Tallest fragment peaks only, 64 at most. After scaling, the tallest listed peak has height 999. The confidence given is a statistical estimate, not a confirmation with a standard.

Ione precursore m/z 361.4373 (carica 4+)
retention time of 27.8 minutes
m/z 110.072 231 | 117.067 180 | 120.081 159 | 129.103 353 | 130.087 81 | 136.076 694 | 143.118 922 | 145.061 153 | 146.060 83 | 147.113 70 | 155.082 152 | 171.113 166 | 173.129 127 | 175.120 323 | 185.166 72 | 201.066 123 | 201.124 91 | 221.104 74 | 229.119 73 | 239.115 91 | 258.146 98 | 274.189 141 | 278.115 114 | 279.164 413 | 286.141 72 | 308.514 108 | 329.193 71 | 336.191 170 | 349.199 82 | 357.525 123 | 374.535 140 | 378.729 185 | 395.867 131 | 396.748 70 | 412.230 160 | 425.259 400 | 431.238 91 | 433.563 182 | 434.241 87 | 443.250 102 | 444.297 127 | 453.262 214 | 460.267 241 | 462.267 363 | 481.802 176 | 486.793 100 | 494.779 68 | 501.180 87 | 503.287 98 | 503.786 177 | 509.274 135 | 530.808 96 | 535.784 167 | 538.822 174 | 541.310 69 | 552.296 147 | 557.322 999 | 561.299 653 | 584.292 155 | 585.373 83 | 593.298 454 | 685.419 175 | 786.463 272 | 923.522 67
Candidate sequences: {"SGLDM(ox)HTKPWVR": "99%"}
Formula: C63H99N19O18S
Calculated monoisotopic mass: 1441.7136 Da
Backbone bonds with an ion: 10 of 11
Ion assignments: 110.072 immonium H, 117.067 a2, 143.118 int. GL-CO, 145.061 b2, 171.113 int. GL, 175.120 y1, 201.124 int. LD-CO, 221.104 int. HT-H2O, 229.119 int. LD, 239.115 int. HT, 258.146 b3, 274.189 y2, 279.164 y4²⁺, 286.141 int. GLD, 308.514 y7³⁺, 357.525 y8³⁺, 395.867 y9³⁺, 433.563 y10³⁺, 453.262 y7-H2O²⁺, 460.267 y3, 462.267 y7²⁺, 501.180 int. DM(ox)HT, 503.786 y8-CH4SO²⁺, 535.784 y8²⁺, 557.322 y4, 561.299 y9-CH4SO²⁺, 584.292 y9-H2O²⁺, 593.298 y9²⁺, 685.419 y5, 786.463 y6, 923.522 y7

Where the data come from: In terms of species, the sample is from Homo sapiens. Peptide fragmentation: HCD.